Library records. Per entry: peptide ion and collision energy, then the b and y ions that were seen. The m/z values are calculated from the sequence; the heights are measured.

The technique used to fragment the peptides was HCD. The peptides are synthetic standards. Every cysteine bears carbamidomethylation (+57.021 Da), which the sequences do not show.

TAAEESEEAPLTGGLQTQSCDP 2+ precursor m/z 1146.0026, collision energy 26
231.098	24	y2
391.128	19	y3
502.214	17	b5
589.246	14	b6
707.266	24	y6
718.289	14	b7
835.325	24	y7
847.332	46	b8
918.369	92	b9
1062.452	30	y10
1163.500	24	y11
1373.637	100	y13
1444.674	19	y14

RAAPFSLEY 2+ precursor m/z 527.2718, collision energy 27
182.081	71	y1
198.621	1	b4++
299.183	9	b3
311.124	9	y2
315.672	6	b6++
372.214	3	b7++
424.208	2	y3
436.735	4	b8++
543.304	18	b5
630.336	61	b6
743.420	94	b7
755.361	2	y6
872.462	100	b8

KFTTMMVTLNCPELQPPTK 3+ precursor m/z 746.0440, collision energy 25
147.113	3	y1
345.213	2	y3
442.266	51	y4
455.256	34	y8++
470.735	2	b8++
535.271	20	y9++
570.325	5	y5
584.299	9	b10++
592.292	2	y10++
609.307	5	b5
664.314	30	b11++
683.409	6	y6
699.358	3	y12++
740.347	17	b6
812.451	10	y7
839.415	23	b7
897.933	2	b15++
909.504	100	y8
940.463	21	b8
946.459	1	b16++
1053.547	15	b9
1069.535	13	y9
1167.590	14	b10
1183.578	12	y10
1327.621	8	b11

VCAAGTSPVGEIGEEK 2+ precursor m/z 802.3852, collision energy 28
147.113	6	y1
260.106	78	b2
276.155	10	y2
331.143	79	b3
402.181	27	b4
405.198	3	y3
459.202	8	b5
462.219	32	y4
479.248	2	y9++
522.764	2	y10++
560.250	6	b6
575.304	20	y5
637.317	3	y13++
647.282	5	b7
672.836	5	y14++
704.346	5	y6
744.334	7	b8
752.851	11	y15++
761.368	32	y7
843.403	4	b9
860.436	4	y8
957.489	100	y9
1029.467	3	b11
1044.521	58	y10
1142.551	3	b12
1145.568	26	y11
1202.590	74	y12
1273.627	51	y13
1344.664	65	y14
1504.695	1	y15

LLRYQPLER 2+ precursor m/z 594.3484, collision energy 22
175.119	100	y1
227.175	10	b2
383.277	26	b3
481.264	15	y7++
514.298	15	y4
642.357	10	y5
674.398	31	b5
805.420	33	y6
884.535	13	b7
1013.578	83	b8

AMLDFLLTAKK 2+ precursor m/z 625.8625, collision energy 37
147.113	18	y1
203.085	100	b2
275.208	31	y2
316.169	6	b3
346.245	30	y3
410.768	3	y7++
431.196	7	b4
447.293	55	y4
468.282	3	y8++
524.824	5	y9++
560.377	46	y5
578.264	4	b5
673.461	32	y6
820.529	44	y7
935.556	67	y8
1048.640	49	y9
1179.681	1	y10

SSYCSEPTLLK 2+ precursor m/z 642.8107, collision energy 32
147.113	28	y1
175.071	13	b2
260.197	14	y2
338.135	9	b3
373.281	9	y3
474.247	10	y8++
474.329	4	y4
555.779	4	y9++
571.381	77	y5
700.424	16	y6
787.456	85	y7
947.487	100	y8
1110.550	21	y9